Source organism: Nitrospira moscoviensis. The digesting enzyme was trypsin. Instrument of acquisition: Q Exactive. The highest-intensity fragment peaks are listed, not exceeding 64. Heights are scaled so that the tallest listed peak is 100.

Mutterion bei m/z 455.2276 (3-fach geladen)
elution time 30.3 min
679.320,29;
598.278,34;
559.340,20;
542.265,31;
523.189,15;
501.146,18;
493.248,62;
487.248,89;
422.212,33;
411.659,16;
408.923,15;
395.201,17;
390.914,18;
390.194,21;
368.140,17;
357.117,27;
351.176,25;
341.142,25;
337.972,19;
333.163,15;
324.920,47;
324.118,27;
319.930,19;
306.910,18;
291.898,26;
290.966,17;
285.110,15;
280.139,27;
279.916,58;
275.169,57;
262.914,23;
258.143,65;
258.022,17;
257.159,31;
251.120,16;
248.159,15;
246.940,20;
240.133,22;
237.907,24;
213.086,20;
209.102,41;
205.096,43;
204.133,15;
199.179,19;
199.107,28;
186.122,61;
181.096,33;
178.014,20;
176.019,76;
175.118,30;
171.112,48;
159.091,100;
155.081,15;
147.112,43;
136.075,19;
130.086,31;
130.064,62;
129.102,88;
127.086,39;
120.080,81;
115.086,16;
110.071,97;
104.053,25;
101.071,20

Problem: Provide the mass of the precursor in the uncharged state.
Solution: The neutral mass is 1362.661 Da, from (m/z − 1.00728) × 3.

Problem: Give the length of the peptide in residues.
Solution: It contains 12 residues.

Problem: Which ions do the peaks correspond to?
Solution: 159.091 = W immonium, 110.071 = H immonium, 487.248 = y4, 129.102 = y1-H2O, 258.143 = y2-NH3, 493.248 = b5, 186.122 = a2, 275.169 = y2, 147.112 = y1, 422.212 = b4, 130.086 = y1-NH3, 257.159 = y2-H2O, 679.320 = b6, 280.139 = int HAA, 351.176 = b3, 341.142 = int PDQ, 390.194 = y3, 101.071 = Q immonium, 333.163 = b3-H2O

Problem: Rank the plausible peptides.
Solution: NVHAAWPTPDQK
Confidence in the match: high
Other contenders: none close

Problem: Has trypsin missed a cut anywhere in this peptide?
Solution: No site was missed.

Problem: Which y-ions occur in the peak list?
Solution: y1, y2, y3 and y4.

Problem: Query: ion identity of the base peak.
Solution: The peak at m/z 159.091 is W immonium: the immonium ion of tryptophan.

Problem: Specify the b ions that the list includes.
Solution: b3, b4, b5 and b6.